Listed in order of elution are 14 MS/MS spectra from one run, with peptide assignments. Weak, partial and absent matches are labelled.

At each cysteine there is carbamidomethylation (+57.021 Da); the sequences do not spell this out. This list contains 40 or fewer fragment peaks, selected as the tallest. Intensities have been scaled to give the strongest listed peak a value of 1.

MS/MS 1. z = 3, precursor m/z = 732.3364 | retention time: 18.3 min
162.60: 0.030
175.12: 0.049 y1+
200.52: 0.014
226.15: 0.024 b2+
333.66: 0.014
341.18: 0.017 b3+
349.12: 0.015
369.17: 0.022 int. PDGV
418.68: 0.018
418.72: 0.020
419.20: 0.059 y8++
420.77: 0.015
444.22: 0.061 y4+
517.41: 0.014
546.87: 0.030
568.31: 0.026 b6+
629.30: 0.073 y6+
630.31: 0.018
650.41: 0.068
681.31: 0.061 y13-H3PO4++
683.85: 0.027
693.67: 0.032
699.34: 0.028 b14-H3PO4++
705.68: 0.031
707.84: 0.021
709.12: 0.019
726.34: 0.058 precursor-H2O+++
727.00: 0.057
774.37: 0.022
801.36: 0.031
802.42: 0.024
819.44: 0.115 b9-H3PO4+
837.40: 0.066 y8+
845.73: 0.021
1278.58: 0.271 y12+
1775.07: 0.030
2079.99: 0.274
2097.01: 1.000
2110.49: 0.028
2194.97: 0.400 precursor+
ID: KPDGVAPAT[Phospho]PNTEHAGQPGDR
Reliability: high, 99%
Formula: C88H140N29O35P
Calculated mass: 2193.9804 Da
Mass error: +3.2 ppm
Bond coverage: 8 of 20
Stretches of unproven order: K1-P2, G4-A6, P7-T9, P10-E13, H14-A15, G16-Q17, P18-D20

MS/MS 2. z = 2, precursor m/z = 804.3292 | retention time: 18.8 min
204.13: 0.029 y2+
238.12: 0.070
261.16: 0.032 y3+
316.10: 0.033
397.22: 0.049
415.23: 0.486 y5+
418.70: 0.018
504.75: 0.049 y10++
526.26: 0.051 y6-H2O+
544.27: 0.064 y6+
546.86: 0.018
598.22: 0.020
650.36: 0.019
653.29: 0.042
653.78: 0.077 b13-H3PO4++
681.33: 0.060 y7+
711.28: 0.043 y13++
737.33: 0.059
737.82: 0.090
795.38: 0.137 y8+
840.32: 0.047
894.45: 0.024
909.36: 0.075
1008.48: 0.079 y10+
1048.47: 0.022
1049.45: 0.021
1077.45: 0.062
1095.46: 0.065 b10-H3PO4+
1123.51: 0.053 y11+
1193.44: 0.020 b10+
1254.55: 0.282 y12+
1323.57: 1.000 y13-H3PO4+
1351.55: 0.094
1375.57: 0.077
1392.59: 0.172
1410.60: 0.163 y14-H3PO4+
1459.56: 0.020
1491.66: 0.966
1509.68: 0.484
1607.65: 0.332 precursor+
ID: VSS[Phospho]MDNVNHEPGGGK
Reliability: fairly high, 95%
Formula: C61H99N20O27PS
Calculated mass: 1606.6447 Da
Mass error: -0.5 ppm
Bond coverage: 10 of 14
Stretches of unproven order: V1-S2, N6-V7, P11-G12, G14-K15

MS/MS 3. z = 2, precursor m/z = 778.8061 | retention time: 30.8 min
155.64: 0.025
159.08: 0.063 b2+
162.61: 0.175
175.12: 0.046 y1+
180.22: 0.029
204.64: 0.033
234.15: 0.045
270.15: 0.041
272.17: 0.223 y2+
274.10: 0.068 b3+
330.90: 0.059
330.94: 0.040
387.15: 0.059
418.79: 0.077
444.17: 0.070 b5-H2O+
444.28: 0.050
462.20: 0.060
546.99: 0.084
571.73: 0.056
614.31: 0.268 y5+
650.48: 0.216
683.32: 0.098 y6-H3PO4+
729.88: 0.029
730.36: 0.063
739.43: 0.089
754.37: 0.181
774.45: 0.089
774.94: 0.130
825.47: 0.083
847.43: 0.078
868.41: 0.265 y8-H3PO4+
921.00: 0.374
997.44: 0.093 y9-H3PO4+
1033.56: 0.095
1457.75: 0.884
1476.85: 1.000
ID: SADSTENAS[Phospho]PNMPR
Reliability: high, 99%
Formula: C57H94N19O28PS
Calculated mass: 1555.5974 Da
Mass error: +0.2 ppm
Bond coverage: 5 of 13
Stretches of unproven order: S1-A2, S4-S9, P10-M12

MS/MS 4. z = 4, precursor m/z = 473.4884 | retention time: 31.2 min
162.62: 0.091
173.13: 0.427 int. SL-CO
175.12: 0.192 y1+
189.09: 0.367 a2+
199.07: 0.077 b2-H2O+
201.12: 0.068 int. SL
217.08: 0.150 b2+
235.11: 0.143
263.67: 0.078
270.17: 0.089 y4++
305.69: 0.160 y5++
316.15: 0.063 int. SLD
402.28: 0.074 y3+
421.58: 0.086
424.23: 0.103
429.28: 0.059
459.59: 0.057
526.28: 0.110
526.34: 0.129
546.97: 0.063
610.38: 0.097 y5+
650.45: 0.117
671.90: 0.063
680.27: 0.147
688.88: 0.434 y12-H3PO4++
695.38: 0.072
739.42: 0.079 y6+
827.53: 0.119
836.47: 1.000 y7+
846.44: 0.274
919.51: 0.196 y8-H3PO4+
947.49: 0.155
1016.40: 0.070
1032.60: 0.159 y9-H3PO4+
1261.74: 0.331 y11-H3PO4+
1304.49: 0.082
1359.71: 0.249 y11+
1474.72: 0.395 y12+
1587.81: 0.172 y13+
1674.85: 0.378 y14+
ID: DTSLDTKLT[Phospho]PEAHVKR
Reliability: fairly high, 95%
Formula: C77H132N23O30P
Calculated mass: 1889.9248 Da
Mass error: -0.2 ppm
Bond coverage: 10 of 15
Stretches of unproven order: D1-T2, T6-T9, V14-K15

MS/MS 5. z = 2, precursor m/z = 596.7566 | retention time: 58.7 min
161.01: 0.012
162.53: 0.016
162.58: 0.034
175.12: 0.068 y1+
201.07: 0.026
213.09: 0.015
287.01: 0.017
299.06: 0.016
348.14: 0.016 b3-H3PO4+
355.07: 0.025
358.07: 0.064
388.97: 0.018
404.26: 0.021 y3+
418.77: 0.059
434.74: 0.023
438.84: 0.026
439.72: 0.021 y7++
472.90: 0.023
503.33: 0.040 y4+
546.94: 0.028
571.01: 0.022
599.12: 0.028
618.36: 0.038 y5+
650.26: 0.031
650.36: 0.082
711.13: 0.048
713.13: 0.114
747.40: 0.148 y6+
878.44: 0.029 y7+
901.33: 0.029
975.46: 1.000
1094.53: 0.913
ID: FS[Phospho]MEDVTKR
Reliability: fairly high, 90%
Formula: C47H78N13O19PS
Calculated mass: 1191.4995 Da
Mass error: -0.7 ppm
Bond coverage: 6 of 8
Stretches of unproven order: F1-S2, T7-K8

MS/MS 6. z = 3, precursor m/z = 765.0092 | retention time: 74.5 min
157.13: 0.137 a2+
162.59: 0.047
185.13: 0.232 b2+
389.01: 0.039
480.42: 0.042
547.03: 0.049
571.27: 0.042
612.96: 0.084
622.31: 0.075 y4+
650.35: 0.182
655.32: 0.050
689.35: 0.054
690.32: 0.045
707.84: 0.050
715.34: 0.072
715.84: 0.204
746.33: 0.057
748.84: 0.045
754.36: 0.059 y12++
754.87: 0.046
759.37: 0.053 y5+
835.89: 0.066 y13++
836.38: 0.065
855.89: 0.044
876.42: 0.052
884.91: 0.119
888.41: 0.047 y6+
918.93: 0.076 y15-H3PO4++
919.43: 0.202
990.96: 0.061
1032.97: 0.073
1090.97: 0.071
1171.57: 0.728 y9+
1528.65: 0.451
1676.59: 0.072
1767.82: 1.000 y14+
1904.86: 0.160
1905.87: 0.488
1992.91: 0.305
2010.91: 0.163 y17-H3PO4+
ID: IASSS[Phospho]PYQAHPSVEHWFNR
Reliability: fairly high, 90%
Other contenders: IAS[Phospho]SSPYQAHPSVEHWFNR [very low, 5%]
Localization is not certain.
Formula: C100H142N29O32P
Calculated mass: 2292.0113 Da
Mass error: -2.4 ppm
Bond coverage: 8 of 18
Stretches of unproven order: I1-A2, S3-S5, Q8-H10, P11-V13, W16-R19

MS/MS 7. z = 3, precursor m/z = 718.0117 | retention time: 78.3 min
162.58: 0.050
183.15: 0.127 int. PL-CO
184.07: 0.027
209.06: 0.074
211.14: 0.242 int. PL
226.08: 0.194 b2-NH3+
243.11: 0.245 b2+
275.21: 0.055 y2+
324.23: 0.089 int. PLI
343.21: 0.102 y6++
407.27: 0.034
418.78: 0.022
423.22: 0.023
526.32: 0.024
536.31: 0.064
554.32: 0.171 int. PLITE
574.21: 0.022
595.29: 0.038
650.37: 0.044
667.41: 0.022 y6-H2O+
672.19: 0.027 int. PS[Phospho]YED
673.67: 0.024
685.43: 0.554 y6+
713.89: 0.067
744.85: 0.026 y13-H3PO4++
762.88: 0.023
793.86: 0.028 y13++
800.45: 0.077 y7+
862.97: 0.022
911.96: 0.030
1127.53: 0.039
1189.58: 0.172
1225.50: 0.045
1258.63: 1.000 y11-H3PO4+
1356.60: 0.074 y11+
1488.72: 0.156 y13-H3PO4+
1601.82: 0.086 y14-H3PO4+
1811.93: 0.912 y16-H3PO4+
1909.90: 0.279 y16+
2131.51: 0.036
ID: NQPLITEPS[Phospho]YEDPALEKK
Reliability: fairly high, 90%
Formula: C92H147N22O35P
Calculated mass: 2151.0137 Da
Mass error: -0.2 ppm
Bond coverage: 6 of 17
Stretches of unproven order: N1-Q2, P3-I5, T6-E7, P8-E11, P13-E16

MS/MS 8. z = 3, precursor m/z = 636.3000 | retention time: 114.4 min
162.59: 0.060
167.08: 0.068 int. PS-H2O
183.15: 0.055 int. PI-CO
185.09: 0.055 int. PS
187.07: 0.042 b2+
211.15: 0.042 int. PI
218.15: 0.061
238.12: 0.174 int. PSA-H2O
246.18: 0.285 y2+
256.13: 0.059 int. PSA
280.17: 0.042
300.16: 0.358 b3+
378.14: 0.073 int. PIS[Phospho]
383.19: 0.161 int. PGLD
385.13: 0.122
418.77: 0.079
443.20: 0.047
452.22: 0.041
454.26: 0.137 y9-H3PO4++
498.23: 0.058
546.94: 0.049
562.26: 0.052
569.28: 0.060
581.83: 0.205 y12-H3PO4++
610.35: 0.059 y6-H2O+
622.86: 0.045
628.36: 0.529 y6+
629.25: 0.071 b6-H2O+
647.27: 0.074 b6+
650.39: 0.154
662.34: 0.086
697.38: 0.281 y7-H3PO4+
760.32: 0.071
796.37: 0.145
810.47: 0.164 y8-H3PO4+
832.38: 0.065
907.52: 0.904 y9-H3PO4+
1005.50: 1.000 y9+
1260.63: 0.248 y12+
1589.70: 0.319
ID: ADIMSEPSAPIS[Phospho]PGLDVK
Reliability: fairly high, 90%
Formula: C79H132N19O31PS
Calculated mass: 1905.8795 Da
Mass error: -0.7 ppm
Bond coverage: 6 of 17
Stretches of unproven order: A1-D2, M4-E6, P7-A9, P10-S12, P13-D16, V17-K18

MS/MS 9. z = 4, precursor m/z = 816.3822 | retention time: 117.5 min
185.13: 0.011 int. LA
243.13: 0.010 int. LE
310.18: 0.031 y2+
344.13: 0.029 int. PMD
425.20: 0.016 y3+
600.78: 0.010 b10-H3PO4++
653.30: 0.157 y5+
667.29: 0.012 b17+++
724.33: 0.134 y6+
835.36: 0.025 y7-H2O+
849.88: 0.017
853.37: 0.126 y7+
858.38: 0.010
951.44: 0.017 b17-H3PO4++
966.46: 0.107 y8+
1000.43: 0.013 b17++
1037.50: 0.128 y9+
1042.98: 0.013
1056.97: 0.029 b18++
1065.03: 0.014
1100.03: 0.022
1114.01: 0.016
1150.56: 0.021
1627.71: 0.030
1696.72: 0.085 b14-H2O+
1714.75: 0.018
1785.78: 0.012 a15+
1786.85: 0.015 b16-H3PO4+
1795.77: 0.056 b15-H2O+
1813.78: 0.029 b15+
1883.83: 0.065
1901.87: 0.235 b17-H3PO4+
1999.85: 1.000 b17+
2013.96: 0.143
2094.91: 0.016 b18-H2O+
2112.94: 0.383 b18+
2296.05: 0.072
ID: VTQREHS[Phospho]NEHVTESVADLLALEAPMDYK
Reliability: low, 60%
Other contenders: VT[Phospho]QREHSNEHVTESVADLLALEAPMDYK [very low, 30%]; VTQREHSNEHVT[Phospho]ESVADLLALEAPMDYK [very low, 5%]
Localization is not certain.

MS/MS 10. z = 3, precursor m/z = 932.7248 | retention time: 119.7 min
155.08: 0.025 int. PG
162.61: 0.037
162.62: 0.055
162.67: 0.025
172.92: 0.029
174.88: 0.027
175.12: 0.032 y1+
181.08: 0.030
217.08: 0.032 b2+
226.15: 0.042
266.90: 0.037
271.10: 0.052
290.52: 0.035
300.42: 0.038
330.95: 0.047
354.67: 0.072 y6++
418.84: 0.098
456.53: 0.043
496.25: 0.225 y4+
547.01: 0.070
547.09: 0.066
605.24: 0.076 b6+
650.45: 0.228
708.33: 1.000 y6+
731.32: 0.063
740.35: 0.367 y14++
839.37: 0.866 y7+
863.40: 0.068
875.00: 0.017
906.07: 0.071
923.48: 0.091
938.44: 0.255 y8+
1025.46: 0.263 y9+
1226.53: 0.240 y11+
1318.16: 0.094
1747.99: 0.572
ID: SETESALDSSET[Phospho]PGVSNSVMPDFSSR
Reliability: low, 40%
Other contenders: SETESALDS[Phospho]SETPGVSNSVMPDFSSR [very low, 25%]; SETESALDSS[Phospho]ETPGVSNSVMPDFSSR [very low, 20%]
Localization is not certain.

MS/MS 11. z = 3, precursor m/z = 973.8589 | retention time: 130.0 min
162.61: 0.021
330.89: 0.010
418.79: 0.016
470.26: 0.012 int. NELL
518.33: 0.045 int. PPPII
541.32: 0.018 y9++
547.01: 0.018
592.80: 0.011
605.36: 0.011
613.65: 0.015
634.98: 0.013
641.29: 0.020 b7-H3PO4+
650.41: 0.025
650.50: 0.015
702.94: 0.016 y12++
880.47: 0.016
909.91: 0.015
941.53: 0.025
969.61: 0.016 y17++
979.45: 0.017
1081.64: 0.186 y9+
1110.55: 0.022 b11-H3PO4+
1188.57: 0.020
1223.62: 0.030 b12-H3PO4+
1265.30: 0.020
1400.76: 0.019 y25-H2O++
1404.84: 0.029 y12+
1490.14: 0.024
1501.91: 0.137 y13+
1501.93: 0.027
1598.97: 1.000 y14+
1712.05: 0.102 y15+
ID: TGS[Phospho]LDGQNELLLPPPIIPLKKPVEDR
Reliability: low, 55%
Other contenders: T[Phospho]GSLDGQNELLLPPPIIPLKKPVEDR [very low, 30%]
Localization is not certain.

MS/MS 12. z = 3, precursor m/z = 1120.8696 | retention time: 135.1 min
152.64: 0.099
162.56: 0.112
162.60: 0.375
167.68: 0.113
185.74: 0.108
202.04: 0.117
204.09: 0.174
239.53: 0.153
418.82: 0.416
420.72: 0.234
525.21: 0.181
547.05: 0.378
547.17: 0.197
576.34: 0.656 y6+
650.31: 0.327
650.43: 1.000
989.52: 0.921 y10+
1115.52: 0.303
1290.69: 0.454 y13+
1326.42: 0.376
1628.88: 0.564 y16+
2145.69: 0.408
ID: RLSNVSSSGSINM[Oxidation]TDS[Phospho]PQLSTLADQVSASLAK
Reliability: very low, 20%
Other contenders: RLS[Phospho]NVSSSGSINM[Oxidation]TDSPQLSTLADQVSASLAK [very low, 20%]
Localization is not certain.

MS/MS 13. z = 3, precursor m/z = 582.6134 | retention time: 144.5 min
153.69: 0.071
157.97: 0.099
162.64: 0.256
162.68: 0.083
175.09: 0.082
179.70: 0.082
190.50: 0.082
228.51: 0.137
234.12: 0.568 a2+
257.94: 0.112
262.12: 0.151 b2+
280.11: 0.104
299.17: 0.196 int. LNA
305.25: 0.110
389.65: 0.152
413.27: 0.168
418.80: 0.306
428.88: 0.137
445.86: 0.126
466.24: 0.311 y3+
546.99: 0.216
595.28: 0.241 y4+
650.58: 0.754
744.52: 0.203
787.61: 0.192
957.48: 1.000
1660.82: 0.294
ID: NFLNALTS[Phospho]PIEYQR
Reliability: low, 50%
Other contenders: NFLNALT[Phospho]SPIEYQR [very low, 10%]
Localization is not certain.

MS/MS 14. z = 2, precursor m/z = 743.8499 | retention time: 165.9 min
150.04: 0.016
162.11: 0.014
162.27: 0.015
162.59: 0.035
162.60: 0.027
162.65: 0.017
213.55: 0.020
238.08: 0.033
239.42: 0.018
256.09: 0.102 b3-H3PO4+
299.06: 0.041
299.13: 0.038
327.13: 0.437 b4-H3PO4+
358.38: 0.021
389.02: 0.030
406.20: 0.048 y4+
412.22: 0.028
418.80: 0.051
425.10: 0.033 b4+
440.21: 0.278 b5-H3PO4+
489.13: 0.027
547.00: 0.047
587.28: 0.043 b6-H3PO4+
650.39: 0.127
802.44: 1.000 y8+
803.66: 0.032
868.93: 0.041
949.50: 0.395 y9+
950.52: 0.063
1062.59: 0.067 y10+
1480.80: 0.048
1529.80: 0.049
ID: [Acetyl]-S[Phospho]SGALFPSLVSGSR
Reliability: low, 60%
Other contenders: [Acetyl]-SS[Phospho]GALFPSLVSGSR [very low, 30%]
Localization is not certain.

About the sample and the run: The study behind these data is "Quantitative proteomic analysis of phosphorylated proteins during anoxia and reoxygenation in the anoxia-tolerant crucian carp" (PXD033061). Taxonomy: Carassius carassius. Sample details: material: brain; extract: phosphopeptides (TiO2 enrichment). The proteins had been digested by trypsin. Mass spectrometer: Q Exactive.